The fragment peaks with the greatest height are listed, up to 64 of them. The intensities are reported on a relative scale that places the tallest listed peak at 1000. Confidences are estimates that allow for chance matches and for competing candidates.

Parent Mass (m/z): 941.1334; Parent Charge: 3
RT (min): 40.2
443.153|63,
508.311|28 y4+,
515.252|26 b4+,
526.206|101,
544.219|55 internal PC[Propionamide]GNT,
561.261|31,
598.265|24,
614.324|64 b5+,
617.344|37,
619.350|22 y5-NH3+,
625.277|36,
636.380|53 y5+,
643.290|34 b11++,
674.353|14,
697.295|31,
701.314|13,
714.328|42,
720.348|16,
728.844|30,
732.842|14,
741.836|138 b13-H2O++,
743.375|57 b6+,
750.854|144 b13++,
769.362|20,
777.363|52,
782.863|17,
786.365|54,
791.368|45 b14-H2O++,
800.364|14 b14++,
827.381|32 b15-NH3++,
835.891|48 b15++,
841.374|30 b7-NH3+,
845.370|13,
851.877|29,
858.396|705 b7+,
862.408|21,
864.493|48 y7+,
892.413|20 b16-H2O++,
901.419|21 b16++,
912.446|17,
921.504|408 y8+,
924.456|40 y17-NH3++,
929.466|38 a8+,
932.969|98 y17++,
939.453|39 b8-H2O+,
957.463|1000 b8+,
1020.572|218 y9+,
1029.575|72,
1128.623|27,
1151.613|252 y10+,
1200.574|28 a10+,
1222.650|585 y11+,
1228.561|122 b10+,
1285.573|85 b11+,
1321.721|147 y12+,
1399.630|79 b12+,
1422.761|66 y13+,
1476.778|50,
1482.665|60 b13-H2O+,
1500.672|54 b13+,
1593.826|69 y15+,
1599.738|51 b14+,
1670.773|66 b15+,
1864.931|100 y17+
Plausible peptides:
- RQETVEDVPC[Propionamide]GNTVAMVGLDQFITK 75%
- other 25%

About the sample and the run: Sample source (organism): Arabidopsis thaliana. Protease: trypsin. Measured on Q Exactive.